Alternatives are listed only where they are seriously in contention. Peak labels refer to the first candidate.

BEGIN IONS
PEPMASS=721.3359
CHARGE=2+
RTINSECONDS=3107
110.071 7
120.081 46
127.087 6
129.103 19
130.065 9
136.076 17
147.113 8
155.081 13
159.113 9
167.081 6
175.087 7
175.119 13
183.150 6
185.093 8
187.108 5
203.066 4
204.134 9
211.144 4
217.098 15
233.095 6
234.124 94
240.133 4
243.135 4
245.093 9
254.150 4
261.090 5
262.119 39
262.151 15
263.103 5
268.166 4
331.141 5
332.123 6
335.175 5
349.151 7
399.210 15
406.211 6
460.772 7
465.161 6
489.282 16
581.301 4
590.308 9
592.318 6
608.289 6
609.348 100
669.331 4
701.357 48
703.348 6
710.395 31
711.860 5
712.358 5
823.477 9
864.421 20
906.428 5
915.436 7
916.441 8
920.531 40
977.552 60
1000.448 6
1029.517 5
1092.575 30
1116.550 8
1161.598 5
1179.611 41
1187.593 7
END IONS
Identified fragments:
y1	175.12
y7	701.36
y8	864.42
b2	203.07
b4	465.16
b3-H2O	332.12
imm. F	120.08
imm. Y	136.08
Proposed peptide: SDFDLYPAESAAR, high
Theoretical neutral mass: 1440.6521 Da

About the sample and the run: Derived from Maribacter sp. MAR_2009_72. Sample details: strain: MAR_2009_72 (DSM 29384); material: cells; medium: HaHa_100V with 0.3 g/L casamino acids; treatment: galactose; dose: 2 g/L; time: harvest at OD600 0.25. Proteins were subjected to digestion with trypsin. Instrument: Q Exactive HF (fragmentation by HCD).